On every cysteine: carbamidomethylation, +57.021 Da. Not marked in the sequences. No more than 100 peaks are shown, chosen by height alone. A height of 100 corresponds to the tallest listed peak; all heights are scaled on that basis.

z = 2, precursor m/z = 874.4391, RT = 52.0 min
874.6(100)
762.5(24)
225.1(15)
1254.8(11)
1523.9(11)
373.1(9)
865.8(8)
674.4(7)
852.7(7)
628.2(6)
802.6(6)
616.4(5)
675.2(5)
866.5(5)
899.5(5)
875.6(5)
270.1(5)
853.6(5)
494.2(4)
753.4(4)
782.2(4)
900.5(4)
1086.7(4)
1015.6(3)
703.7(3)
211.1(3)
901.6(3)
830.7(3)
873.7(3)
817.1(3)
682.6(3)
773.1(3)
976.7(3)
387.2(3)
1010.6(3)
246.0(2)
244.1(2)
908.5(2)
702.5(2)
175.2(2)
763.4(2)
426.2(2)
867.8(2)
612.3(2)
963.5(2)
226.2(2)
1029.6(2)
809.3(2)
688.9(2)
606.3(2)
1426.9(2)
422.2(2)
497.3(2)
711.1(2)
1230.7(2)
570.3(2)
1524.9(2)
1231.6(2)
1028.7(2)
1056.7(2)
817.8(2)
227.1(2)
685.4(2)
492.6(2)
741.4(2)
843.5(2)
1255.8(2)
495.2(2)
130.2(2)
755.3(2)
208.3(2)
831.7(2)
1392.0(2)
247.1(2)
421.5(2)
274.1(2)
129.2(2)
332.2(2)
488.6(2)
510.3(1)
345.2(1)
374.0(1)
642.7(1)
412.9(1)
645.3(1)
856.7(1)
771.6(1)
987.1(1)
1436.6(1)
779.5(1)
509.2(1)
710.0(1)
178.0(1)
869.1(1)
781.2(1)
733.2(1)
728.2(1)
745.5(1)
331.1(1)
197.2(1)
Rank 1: SHPGDPAANVADISGLAR
Match confidence: very strong, 99%
Other contenders: none found
Formula: C73H118N24O26; Monoisotopic mass: 1746.8649 Da; Precursor mass error: -0.7 ppm; Intensity explained: 28%; Cleavages seen: 10 of 17; From protein: Glutamine-dependent NAD(+) synthetase (nadE, A0AAX3WF61); Residues: 32-49; Protein's organism: Methylorubrum extorquens
Fragment annotation: [(175.2, "y1"), (616.4, "y6"), (802.6, "y8"), (901.6, "y9"), (1015.6, "y10"), (1086.7, "y11"), (1254.8, "y13"), (628.2, "y13^2"), (685.4, "y14^2"), (1426.9, "y15"), (1523.9, "y16"), (762.5, "y16^2"), (225.1, "b2"), (494.2, "b5"), (645.3, "b7-NH3"), (197.2, "a2"), (865.8, "parent-H2O^2"), (495.2, "b5 M+1"), (1255.8, "y13 M+1"), (1524.9, "y16 M+1")]

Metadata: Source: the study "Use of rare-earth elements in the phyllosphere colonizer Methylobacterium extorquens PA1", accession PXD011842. The analysed material came from Methylorubrum extorquens PA1. Proteins were proteolysed with trypsin. Mass spectrometer: Orbitrap Fusion. Fragmentation method: HCD. MS2 resolution: low (0.5 m/z tolerance).